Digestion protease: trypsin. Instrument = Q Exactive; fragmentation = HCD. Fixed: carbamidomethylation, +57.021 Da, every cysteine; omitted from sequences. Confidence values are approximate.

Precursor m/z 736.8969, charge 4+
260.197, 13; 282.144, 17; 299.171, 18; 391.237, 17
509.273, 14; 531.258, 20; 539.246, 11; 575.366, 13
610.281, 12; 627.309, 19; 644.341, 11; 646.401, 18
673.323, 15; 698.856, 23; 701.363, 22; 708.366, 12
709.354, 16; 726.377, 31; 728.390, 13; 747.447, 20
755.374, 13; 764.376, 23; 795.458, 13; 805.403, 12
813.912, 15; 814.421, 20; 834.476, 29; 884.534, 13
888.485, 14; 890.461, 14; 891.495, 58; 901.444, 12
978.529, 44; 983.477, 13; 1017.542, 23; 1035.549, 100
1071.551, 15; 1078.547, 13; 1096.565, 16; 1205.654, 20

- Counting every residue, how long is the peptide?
  30 residues long.

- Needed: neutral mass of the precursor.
  2943.558 Da. Working: subtract the proton mass 1.00728 from the m/z, then multiply by 4.

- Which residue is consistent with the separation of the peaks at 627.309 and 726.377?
  A gap of 99.068 fits valine (V), residue mass 99.068.

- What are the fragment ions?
  1035.55,y11
891.50,y9
978.53,y10
726.38,b8
834.48,y8
1017.54,y11-H2O
764.38,b15²⁺
698.86,b14²⁺
814.42,b16²⁺ 13C
747.45,y7
1205.65,y13
627.31,b7
299.17,b3
646.40,y6
391.24,y3
282.14,b3-NH3
1096.57,b11
709.35,b8-NH3
813.91,b16²⁺
509.27,y11-H2O²⁺
1078.55,b11-H2O
260.20,y2
755.37,b15-H2O²⁺
983.48,b10
610.28,b7-NH3
805.40,b16-NH3²⁺
708.37,b8-H2O
539.25,b6-NH3

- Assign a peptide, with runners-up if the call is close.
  {"QAVADAAVEQIKDGMVLGLGSGSTAALMIK": "90%"}

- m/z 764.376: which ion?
  The peak at m/z 764.376 is b15²⁺: the first 15 residues (QAVADAAVEQIKDGM), charge 2+.